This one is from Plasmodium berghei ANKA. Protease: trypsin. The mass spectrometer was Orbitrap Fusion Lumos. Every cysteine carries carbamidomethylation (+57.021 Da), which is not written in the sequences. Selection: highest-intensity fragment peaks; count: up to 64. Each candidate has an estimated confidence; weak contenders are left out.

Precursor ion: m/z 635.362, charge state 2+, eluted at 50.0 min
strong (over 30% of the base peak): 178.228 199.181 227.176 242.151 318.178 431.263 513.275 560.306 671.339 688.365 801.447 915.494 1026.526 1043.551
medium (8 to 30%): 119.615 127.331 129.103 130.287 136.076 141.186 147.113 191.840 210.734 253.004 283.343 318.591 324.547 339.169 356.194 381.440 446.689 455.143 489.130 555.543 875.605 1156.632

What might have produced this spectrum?
1. ILQNLQELGNK: 99%

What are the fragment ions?
1043.551 y9; 199.181 a2; 915.494 y8; 1026.526 y9-17; 318.178 y3; 560.306 y5; 431.263 y4; 801.447 y7; 242.151 int. LQ; 513.275 y9-18^2; 688.365 y6; 671.339 y6-17; 227.176 b2; 356.194 int. LQN; 1156.632 y10; 129.103 y1-18; 147.113 y1

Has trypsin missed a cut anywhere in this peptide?
Zero missed sites.

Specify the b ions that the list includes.
b2.

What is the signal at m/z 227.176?
m/z 227.176 is b2: the first 2 residues (IL), charge 1+.

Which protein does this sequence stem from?
Dynein heavy chain, putative (PBANKA_0925400, A0A509AM69), residues 4815 to 4825.